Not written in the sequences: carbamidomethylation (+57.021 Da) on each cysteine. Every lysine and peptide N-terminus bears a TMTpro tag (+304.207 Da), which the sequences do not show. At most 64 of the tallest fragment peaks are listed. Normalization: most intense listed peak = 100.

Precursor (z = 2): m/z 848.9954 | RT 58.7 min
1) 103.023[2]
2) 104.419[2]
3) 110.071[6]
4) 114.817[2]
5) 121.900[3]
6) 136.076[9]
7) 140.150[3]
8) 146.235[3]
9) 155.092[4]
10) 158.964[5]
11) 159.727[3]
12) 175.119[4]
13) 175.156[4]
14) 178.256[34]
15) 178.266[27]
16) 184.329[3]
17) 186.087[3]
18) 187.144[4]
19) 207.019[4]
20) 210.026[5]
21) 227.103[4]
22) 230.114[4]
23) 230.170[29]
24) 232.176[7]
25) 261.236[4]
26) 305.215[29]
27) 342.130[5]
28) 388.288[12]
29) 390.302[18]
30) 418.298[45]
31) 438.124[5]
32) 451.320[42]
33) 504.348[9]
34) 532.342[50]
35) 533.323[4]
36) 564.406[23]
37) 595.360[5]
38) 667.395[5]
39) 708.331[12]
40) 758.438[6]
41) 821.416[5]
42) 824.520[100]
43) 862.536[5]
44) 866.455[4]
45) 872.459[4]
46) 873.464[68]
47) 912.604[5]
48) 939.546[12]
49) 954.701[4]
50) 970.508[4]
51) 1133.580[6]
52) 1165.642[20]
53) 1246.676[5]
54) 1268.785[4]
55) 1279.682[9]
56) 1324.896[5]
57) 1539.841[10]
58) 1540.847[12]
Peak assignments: 824.520 [y4] | 873.464 [b5] | 532.342 [b2] | 418.298 [b1] | 451.320 [y1] | 305.215 [intact tag] | 564.406 [y2] | 1165.642 [y7] | 390.302 [a1] | 939.546 [y5] | 504.348 [a2] | 136.076 [immonium Y] | 1279.682 [y8] | 1133.580 [b7] | 758.438 [b4] | 342.130 [internal PED] | 970.508 [b6] | 227.103 [internal PE]
Peptide call: LNPEDPYLK
Probability: 99%
PTMs: only the fixed ones; Molecular formula: C66[13C]14H127N13[15N]4O22; Precursor mass error: +4.1 ppm; Explained intensity: 63%; Backbone bonds with an ion: 7 of 8; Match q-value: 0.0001; Protein match: Antiviral innate immune response effector IFIT1 (Ifit1, Q64282); Protein positions: 203-211; Species: Mus musculus; Order taken from the database: P3-E4

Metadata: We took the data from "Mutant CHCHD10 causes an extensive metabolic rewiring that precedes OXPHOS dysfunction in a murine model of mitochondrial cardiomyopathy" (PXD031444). The sample was obtained from Mus musculus. The sample: material: heart. Cleaved with trypsin. For these measurements the instrument was Orbitrap Fusion Lumos and fragmentation was done by HCD.